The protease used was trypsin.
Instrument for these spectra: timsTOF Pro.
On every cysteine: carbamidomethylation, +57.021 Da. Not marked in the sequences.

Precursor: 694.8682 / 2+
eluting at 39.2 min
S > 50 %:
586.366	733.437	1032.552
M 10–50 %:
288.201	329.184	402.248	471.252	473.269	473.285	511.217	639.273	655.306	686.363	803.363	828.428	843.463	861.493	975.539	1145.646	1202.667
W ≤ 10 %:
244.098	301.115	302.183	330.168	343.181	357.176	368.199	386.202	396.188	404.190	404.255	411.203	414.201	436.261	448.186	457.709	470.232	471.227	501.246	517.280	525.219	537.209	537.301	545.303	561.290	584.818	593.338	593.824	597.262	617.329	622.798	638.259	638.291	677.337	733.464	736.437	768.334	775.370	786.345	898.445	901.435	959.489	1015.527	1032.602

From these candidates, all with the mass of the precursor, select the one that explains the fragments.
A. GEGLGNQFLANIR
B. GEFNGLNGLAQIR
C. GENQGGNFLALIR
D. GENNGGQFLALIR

Option A: GEGLGNQFLANIR.

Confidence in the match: confident
Matched peaks: y2 = 288.201; y3 = 402.248; y4 = 473.285; y5 = 586.366; y6 = 733.437; y7 = 861.493; y8 = 975.539; y9 = 1032.552; y10 = 1145.646; y11 = 1202.667; b4 = 357.176; b5 = 414.201; b8 = 803.363; y9-NH3 = 1015.527; b5-H2O = 396.188; b6-NH3 = 511.217; b7-H2O = 638.291; b7-NH3 = 639.273; b8-NH3 = 786.345; b9-H2O = 898.445; a4 = 329.184; a5 = 386.202; a8 = 775.370; parent-NH3++ = 686.363